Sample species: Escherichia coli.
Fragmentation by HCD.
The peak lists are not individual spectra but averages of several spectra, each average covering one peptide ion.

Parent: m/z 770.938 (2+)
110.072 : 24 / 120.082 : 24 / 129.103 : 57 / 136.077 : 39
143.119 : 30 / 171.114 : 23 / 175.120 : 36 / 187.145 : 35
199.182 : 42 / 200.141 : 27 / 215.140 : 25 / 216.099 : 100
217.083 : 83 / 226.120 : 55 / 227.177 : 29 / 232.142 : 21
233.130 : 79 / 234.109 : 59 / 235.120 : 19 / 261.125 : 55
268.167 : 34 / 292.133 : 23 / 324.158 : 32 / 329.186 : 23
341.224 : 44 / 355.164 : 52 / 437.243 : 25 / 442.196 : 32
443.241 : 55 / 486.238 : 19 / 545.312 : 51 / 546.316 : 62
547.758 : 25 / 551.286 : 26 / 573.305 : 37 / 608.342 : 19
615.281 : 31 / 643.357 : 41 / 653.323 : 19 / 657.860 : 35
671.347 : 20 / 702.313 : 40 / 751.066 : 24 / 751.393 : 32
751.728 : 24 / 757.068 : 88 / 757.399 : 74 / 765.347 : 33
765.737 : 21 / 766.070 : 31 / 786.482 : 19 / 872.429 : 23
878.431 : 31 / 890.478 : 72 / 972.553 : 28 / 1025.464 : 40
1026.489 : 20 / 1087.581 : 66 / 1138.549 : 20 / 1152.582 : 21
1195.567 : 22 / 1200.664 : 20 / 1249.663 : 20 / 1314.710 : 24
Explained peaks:
- y1, 175.120
- y2, 232.142
- y7, 786.482
- y9, 972.553
- y10, 1087.581
- y11, 1200.664
- y12, 1314.710
- y12 2+, 657.860
- b2, 227.177
- b3, 341.224
- a2, 199.182
Best match: LLNIDADEKLLAGR, 99%
Formula: C67H117N19O22
Calculated monoisotopic mass: 1539.8621 Da
Intensity explained: 15%
Cleavages seen: 7 of 13